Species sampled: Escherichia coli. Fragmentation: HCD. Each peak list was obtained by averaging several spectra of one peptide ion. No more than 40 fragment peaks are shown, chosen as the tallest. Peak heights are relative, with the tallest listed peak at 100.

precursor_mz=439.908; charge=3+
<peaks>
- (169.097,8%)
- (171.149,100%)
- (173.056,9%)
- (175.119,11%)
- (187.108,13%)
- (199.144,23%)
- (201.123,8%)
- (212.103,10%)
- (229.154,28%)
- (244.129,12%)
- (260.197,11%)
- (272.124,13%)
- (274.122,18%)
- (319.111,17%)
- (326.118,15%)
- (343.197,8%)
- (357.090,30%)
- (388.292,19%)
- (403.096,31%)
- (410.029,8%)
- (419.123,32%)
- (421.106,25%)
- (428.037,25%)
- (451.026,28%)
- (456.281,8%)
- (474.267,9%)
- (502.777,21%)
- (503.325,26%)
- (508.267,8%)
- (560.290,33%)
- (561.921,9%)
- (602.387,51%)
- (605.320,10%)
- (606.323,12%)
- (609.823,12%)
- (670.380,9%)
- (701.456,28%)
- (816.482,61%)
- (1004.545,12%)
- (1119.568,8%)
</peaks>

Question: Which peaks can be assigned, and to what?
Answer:
* 260.197 = y2 +IK
* 388.292 = y3 +K
* 602.387 = y5 +VD
* 701.456 = y6 +V
* 816.482 = y7 +D
* 474.267 = y8++ +M
* 1004.545 = y9 +G
* 502.777 = y9++
* 1119.568 = y10 +D
* 560.290 = y10++
* 609.823 = y11++ +V
* 199.144 = b2 +VV
* 171.149 = a2
* 173.056 = int(DG)
* 244.129 = int(DK)
* 272.124 = int(VDG)
* 343.197 = int(VDK)
* 419.123 = int(DGMD)
* 456.281 = int(VDKI)

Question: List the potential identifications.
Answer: VVDGMDVVDKIK
Conf.: 99%
Not ruled out: none in contention

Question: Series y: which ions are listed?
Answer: y2, y3, y5, y6, y7, y8, y9, y10 and y11.

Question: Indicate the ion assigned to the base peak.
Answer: m/z 171.149, ion a2, the first 2 residues (VV), charge 1+, minus CO.